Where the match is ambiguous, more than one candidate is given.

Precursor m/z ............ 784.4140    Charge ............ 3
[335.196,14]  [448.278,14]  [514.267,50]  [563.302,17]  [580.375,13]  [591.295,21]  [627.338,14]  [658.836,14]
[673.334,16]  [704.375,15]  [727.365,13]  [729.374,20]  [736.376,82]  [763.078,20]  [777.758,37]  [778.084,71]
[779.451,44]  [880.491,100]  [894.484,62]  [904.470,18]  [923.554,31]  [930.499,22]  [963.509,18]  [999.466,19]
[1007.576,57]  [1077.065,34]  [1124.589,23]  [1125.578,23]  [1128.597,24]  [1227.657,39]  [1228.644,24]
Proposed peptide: TPSLRPVEPM[Oxidation]GYLDFLALTSK
Certainty: firm, 99%
Precursor error: -1.7 ppm; Species: Myxococcus xanthus; Neutral mass: 2350.220 Da; Order not shown by the fragments: S3-E8, P9-M10, F15-A17, T19-K21
Ion assignments: 335.196: y3, 448.278: y4, 779.451: y7, 894.484: y8, 1007.576: y9, 1227.657: y11, 736.376: y13^2, 1077.065: y19^2, 1125.578: y20^2, 880.491: b8, 1124.589: b10, 591.295: b11^2, 729.374: b13^2, 704.375: y13-64^2, 727.365: y13-18^2, 763.078: parent-64^3

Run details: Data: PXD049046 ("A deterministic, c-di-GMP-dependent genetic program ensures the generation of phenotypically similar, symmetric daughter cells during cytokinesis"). Sample species: Myxococcus xanthus. Sample details: material: cells; treatment: biotin 100 µM and cephalexin 35 µg/ml; time: 4 h; medium: 1% CTT liquid medium; extract: streptavidin enrichment of biotinylated proteins, on-bead tryptic digest. The proteins were cleaved with trypsin. The peptide ions were fragmented by HCD; the mass spectrometer was Orbitrap Exploris 480.